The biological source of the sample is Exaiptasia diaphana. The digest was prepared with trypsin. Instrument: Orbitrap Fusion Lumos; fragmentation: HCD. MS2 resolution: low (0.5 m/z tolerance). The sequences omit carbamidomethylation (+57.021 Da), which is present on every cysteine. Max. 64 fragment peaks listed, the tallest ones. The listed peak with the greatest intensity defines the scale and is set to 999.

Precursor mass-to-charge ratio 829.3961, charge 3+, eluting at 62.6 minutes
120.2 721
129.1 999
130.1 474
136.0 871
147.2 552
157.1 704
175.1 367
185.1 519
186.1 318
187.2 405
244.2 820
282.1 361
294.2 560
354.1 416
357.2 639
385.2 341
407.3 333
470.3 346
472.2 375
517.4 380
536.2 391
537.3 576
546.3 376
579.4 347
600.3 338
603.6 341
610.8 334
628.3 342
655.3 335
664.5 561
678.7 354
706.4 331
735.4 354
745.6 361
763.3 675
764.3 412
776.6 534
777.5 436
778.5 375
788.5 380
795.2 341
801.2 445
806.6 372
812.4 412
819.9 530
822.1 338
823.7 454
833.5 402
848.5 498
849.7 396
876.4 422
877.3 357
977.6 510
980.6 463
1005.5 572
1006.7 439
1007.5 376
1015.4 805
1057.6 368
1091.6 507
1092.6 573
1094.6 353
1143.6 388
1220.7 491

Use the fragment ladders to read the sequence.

The 3+ precursor at m/z 829.3961 corresponds to a neutral mass of 2485.166 Da.

y ladder (C-terminus first), start = water + proton (19.018):
y1 147.2: +128.2 = K/Q
y2 294.2: +147.0 = F
y3 407.3: +113.1 = L/I
y4 536.2: +128.9 = E
y5 664.5: +128.3 = K/Q
y6 777.5: +113.0 = L/I
y7 848.5: +71.0 = A
y8 977.6: +129.1 = E
y9 1091.6: +114.0 = N
y10 1220.7: +129.1 = E
What is left from the last y ion to MH+: 1265.5 = an unassigned stretch

Take a proton (1.007) as the start and read the b series from the N-terminus:
b2 185.1: +184.1 = tentatively A + L/I, or P + S, order unknown
b4 357.2: +172.1 = tentatively A + T, or D + G, order unknown
b5 472.2: +115.0 = D
b6 600.3: +128.1 = K/Q
b7 763.3: +163.0 = Y
b8 876.4: +113.1 = L/I
b9 1005.5: +129.1 = E

Given the precursor mass, the b ion at 1005.5 and the y ion at 1220.7 break bonds that are 261.0 apart: tentatively C(+57.02) + T, or F + N, or M(+15.99) + N, order unknown

So far the sequence reads [184.1 Da][172.1 Da]D(K/Q)YLE[261.0 Da]ENEAL(K/Q)ELF(K/Q), with masses in place of the unread parts. Each L may be isoleucine.

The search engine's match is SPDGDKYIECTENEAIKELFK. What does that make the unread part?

SP accounts for the 184.1 gap (calc. 184.085).
DG accounts for the 172.1 gap (calc. 172.048).
C(+57.02)T accounts for the 261.0 gap (calc. 261.078).
Whole peptide: calculated 2485.168 Da, measured 2485.166.

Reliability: 99%
Fragment matches:
147.2  y1 +K
294.2  y2 +F
407.3  y3 +L
536.2  y4 +E
664.5  y5 +K
777.5  y6 +I
848.5  y7 +A
977.6  y8 +E
1091.6  y9 +N
1220.7  y10 +E
610.8  y10++
185.1  b2 +SP
357.2  b4 +DG
472.2  b5 +D
600.3  b6 +K
763.3  b7 +Y
876.4  b8 +I
1005.5  b9 +E
819.9  b14++
129.1  y1-H2O
157.1  a2
823.7  precursor-H2O+++
120.2  F immonium
136.0  Y immonium
764.3  b7 13C
1006.7  b9 13C